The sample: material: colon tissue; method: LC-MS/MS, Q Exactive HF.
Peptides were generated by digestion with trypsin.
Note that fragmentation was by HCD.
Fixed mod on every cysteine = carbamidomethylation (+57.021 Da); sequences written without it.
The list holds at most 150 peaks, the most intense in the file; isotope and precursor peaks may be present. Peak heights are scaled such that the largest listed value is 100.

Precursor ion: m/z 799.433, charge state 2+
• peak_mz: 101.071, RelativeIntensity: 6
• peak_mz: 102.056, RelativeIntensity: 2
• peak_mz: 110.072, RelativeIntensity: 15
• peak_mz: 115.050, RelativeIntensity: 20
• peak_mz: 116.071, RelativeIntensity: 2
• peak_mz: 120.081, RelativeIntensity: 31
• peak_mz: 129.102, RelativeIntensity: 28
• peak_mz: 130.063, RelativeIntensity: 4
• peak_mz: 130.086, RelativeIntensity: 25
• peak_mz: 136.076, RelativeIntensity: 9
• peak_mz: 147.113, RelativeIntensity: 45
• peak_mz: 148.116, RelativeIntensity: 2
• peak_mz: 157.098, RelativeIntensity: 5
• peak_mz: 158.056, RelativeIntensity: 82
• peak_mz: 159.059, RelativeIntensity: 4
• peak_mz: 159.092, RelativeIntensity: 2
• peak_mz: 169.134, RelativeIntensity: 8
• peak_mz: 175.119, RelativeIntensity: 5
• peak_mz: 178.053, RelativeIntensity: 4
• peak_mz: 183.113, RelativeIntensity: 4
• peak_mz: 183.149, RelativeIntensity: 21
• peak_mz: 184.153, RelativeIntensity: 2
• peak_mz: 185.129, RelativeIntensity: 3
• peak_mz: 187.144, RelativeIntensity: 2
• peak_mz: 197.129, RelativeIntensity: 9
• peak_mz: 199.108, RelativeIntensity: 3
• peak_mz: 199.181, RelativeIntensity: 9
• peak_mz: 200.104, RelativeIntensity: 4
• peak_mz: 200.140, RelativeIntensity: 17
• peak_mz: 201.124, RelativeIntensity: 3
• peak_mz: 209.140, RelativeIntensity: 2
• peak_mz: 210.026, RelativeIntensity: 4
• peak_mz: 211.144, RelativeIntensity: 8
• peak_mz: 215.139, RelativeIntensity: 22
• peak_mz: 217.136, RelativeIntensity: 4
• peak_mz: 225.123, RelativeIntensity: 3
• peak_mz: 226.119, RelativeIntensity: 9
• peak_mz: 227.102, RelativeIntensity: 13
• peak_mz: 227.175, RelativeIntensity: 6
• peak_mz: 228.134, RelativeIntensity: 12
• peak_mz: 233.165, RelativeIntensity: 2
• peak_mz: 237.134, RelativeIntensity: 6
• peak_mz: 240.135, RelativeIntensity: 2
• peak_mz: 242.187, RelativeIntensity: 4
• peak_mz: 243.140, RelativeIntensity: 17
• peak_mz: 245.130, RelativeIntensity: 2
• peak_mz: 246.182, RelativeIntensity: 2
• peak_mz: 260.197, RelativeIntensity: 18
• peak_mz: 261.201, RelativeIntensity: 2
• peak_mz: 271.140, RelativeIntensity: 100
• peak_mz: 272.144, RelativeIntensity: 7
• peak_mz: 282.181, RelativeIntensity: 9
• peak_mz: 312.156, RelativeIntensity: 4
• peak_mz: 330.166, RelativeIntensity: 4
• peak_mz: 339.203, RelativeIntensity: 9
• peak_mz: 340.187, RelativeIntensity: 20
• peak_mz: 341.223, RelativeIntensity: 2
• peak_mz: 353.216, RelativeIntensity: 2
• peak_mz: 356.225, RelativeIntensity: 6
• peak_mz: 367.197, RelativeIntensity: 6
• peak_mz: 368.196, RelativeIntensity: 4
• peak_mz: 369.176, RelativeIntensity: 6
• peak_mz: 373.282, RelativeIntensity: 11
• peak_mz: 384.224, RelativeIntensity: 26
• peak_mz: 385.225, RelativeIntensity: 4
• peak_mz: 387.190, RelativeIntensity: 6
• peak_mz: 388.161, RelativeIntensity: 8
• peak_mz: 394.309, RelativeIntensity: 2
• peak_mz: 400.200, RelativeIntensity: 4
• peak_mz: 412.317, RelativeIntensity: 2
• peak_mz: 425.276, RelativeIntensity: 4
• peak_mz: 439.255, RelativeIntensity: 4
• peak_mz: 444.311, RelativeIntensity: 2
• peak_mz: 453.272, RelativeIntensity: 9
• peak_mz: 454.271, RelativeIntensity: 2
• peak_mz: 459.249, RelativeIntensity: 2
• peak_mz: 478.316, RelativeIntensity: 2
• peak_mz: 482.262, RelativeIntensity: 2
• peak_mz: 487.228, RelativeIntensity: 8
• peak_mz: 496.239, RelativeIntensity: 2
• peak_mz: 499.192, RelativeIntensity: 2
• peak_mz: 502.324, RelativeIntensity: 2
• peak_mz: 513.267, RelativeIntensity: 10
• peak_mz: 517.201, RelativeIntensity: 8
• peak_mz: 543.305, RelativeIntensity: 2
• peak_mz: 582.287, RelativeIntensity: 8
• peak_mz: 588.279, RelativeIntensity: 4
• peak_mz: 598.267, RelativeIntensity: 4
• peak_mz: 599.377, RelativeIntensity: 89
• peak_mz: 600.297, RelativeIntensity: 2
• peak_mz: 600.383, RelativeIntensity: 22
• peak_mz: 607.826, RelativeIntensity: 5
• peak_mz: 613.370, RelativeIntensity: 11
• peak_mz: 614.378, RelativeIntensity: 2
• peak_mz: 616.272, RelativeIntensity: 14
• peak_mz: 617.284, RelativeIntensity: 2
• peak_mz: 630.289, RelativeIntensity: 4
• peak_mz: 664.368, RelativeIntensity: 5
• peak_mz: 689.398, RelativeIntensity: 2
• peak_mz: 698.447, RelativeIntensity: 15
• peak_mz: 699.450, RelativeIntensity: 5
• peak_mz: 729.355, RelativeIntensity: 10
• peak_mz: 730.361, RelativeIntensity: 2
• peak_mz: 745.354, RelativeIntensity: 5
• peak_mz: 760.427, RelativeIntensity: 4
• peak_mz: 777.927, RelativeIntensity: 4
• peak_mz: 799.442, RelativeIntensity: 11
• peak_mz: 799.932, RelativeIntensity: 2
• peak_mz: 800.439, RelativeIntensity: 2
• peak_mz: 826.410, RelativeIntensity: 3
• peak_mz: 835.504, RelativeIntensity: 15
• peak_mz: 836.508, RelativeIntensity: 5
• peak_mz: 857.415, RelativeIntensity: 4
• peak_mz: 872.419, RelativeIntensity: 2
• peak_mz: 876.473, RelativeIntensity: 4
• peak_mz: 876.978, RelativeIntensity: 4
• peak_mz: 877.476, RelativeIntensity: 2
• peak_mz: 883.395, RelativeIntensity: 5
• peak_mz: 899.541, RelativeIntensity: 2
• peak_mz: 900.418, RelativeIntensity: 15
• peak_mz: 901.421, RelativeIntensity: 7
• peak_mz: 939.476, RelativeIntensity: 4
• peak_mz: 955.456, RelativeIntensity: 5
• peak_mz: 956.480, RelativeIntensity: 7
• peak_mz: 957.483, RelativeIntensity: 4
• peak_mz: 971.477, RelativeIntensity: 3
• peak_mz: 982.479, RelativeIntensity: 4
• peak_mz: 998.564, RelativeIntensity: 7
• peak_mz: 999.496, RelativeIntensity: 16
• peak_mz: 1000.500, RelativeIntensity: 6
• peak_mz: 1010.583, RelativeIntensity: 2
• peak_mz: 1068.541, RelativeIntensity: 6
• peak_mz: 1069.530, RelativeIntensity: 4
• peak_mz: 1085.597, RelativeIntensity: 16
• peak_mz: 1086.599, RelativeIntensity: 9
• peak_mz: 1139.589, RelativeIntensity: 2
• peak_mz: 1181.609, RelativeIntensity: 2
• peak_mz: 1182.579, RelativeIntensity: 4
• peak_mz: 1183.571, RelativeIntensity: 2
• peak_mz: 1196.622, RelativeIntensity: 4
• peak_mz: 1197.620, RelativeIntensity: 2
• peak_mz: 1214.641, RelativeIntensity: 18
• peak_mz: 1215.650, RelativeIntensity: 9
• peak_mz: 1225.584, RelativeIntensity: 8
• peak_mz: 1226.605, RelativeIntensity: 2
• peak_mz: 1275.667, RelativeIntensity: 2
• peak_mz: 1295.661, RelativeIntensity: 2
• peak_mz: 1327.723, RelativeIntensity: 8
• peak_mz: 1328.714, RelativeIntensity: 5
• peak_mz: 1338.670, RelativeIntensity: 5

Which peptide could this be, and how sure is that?
(+43.01)-NLLESYHVPELIK (prob. 0.99)

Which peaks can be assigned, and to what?
ion	m/z
Imm-E	102.056
Imm-H	110.072
y1-H2O	129.102
a1	130.063
y1-NH3	130.086
Imm-Y	136.076
y1	147.113
y1 isotope	148.116
b1	158.056
b1 isotope	159.059
internal-VP-CO	169.134
internal-VP	197.129
internal-PE-CO	199.108
internal-LL-CO	199.181
internal-HV-CO	209.140
internal-PE	227.102
internal-LL	227.175
internal-HV	237.134
y2-H2O	242.187
y2	260.197
y2 isotope	261.201
b2	271.140
b2 isotope	272.144
internal-LES-H2O	312.156
internal-LES	330.166
internal-PEL	340.187
a3	356.225
b3-NH3	367.197
y3	373.282
b3	384.224
b3 isotope	385.225
internal-SYH	388.161
internal-YHV	400.200
internal-VPEL	439.255
internal-PELI	453.272
internal-PELI isotope	454.271
internal-SYHV	487.228
b4-NH3	496.239
y4	502.324
b4	513.267
internal-ESYH	517.201
y9++	543.305
b5-H2O	582.287
y5	599.377
b5	600.297
y5 isotope	600.383
y10++	607.826
y11++	664.368
y6	698.447
y6 isotope	699.450
b6-H2O	745.354
y7	835.504
y7 isotope	836.508
b7-NH3	883.395
b7	900.418
b7 isotope	901.421
y8	998.564
b8	999.496
b8 isotope	1000.500
y9	1085.597
y9 isotope	1086.599
y10-H2O	1196.622
y10-H2O isotope	1197.620
y10	1214.641
y10 isotope	1215.650
b10	1225.584
y11	1327.723
b11	1338.670